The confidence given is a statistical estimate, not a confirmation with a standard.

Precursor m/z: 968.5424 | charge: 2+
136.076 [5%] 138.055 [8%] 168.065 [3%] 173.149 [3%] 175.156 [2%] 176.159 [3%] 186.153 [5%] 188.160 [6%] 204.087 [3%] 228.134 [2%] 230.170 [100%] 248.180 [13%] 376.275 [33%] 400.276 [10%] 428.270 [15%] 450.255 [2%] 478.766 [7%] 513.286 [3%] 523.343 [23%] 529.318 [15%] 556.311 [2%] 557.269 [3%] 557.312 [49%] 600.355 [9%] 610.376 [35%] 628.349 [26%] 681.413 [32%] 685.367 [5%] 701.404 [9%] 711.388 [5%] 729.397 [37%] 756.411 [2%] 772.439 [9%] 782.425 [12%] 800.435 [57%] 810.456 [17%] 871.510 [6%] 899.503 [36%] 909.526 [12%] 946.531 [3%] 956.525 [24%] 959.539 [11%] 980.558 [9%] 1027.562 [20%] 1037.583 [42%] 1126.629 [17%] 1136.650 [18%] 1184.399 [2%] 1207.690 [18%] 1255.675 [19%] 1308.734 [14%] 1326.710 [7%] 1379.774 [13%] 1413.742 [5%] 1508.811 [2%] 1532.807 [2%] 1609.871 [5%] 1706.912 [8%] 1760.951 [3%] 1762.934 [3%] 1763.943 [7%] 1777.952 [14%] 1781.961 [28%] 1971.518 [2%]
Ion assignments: 228.134 internal-AVG, 230.170 cleaved tag, 376.275 y1, 400.276 a2, 428.270 b2, 523.343 y2, 529.318 a3, 557.312 b3, 600.355 a4, 610.376 y3, 628.349 b4, 681.413 y4, 701.404 a5, 711.388 b5-H2O, 729.397 b5, 772.439 a6, 782.425 b6-H2O, 800.435 b6, 810.456 y5, 871.510 a7, 899.503 b7, 909.526 y6, 956.525 b8, 959.539 precursor-H2O^2+, 980.558 y7, 1027.562 b9, 1037.583 y8, 1126.629 b10, 1136.650 y9, 1207.690 y10, 1255.675 b11, 1308.734 y11, 1326.710 b12, 1379.774 y12, 1413.742 b13, 1508.811 y13, 1609.871 y14
Proposed sequence: [TMT6plex]-PTEATAVGAVEASFK[TMT6plex]
Posterior probability: 0.99
Mods: a TMT 6/10/11-plex tag on the N-terminus and a TMT 6/10/11-plex tag on K15
Error: -0.8 ppm
Measured neutral mass: 1935.070 Da
Cleavage: one end was not made by the enzyme
Residues whose order the peaks leave open: none

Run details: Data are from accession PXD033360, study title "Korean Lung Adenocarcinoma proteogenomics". Taxon: Homo sapiens. Protein digestion was performed with trypsin. Instrument and fragmentation method: Q Exactive, HCD.